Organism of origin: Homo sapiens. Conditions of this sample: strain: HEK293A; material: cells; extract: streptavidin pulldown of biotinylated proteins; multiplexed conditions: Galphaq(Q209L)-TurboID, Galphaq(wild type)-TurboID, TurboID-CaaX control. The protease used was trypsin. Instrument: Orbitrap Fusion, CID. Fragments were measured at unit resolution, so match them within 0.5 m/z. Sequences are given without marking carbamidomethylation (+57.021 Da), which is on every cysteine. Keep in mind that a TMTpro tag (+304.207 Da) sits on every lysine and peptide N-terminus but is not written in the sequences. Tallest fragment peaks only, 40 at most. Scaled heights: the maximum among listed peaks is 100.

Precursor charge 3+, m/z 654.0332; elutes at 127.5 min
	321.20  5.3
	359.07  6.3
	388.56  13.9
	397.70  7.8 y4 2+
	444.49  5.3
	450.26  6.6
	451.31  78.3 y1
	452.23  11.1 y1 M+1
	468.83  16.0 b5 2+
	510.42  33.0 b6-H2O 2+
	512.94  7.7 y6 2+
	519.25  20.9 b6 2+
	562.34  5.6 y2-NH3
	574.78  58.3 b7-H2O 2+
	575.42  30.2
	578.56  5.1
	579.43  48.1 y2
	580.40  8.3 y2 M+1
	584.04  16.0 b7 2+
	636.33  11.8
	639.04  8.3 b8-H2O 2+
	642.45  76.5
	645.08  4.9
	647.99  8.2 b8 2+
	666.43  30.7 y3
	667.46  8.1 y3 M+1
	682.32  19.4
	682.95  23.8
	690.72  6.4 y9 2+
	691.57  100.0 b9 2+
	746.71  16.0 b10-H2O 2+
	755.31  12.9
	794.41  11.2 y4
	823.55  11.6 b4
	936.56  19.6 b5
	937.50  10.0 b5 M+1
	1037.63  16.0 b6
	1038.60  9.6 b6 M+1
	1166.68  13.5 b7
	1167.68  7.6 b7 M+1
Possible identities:
* EFLELTEQSQK 0.99
Elemental formula: C75[13C]14H144N16[15N]4O28; Calculated mass: 1959.0810 Da; Mass error: -1.6 ppm; Share of listed intensity explained: 73%; Bonds covered: 8 of 10; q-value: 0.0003